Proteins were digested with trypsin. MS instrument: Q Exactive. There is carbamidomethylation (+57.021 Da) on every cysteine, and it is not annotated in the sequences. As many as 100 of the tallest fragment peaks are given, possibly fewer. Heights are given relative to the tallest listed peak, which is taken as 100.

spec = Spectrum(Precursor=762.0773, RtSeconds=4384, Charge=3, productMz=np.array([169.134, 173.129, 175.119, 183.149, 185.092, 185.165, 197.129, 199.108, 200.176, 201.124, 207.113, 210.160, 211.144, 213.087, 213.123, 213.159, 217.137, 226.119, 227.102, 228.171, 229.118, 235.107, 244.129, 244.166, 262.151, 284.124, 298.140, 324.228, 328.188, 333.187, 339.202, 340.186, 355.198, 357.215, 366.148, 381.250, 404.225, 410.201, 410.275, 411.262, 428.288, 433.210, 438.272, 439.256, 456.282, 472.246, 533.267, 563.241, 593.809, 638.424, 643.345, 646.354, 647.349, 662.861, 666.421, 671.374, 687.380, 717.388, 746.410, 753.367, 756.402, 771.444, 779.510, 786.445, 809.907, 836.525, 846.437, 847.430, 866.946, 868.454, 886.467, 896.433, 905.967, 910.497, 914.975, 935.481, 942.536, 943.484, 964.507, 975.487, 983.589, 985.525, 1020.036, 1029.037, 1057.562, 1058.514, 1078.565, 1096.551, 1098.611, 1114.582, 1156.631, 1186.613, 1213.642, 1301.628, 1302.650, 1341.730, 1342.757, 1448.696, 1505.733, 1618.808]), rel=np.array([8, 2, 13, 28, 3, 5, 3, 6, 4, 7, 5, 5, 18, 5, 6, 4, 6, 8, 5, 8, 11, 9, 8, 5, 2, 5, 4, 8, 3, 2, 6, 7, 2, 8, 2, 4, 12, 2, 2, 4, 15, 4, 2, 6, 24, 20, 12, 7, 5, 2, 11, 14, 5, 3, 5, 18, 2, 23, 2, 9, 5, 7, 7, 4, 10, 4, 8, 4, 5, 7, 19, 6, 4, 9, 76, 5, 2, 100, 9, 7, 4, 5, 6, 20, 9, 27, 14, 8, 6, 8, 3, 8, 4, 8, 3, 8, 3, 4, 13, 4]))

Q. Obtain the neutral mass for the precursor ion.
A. It comes to 2283.210 Da, via (m/z − 1.00728) × 3.

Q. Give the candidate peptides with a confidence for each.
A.
1. KVEVPLLGFDKDPEALEAASR (very strong, 99%)

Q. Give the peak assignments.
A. 169.134 is int. VP-CO, 175.119 is y1, 185.092 is int. DP-CO, 197.129 is int. VP, 199.108 is int. PE-CO, 200.176 is a2, 201.124 is int. VE-CO, 210.160 is b2-H2O, 211.144 is b2-NH3, 213.087 is int. DP, 227.102 is int. PE, 228.171 is b2, 229.118 is int. VE, 244.129 is int. DK, 262.151 is y2, 298.140 is int. PEA, 324.228 is int. PLL, 328.188 is int. VEV, 333.187 is y3, 339.202 is b3-H2O, 340.186 is b3-NH3, 357.215 is b3, 381.250 is b7-H2O++, 404.225 is y4, 428.288 is a4, 433.210 is int. LGFD, 438.272 is b4-H2O, 439.256 is b4-NH3, 456.282 is b4, 472.246 is y9++, 533.267 is y5, 593.809 is y11++, 638.424 is a6, 643.345 is y18+++, 646.354 is y6, 662.861 is b12-NH3++, 666.421 is b6, 671.374 is b12++, 717.388 is y7, 753.367 is y14++, 756.402 is p-NH3+++, 779.510 is b7, 809.907 is y15++, 836.525 is b8, 846.437 is y8, 905.967 is y17-H2O++, 914.975 is y17++, 943.484 is y9, 964.507 is y18++, 983.589 is b9, 1020.036 is y19-H2O++, 1029.037 is y19++, 1058.514 is y10, 1078.565 is y20++, 1098.611 is b10, 1186.613 is y11, 1301.628 is y12, 1341.730 is b12, 1448.696 is y13, 1505.733 is y14, 1618.808 is y15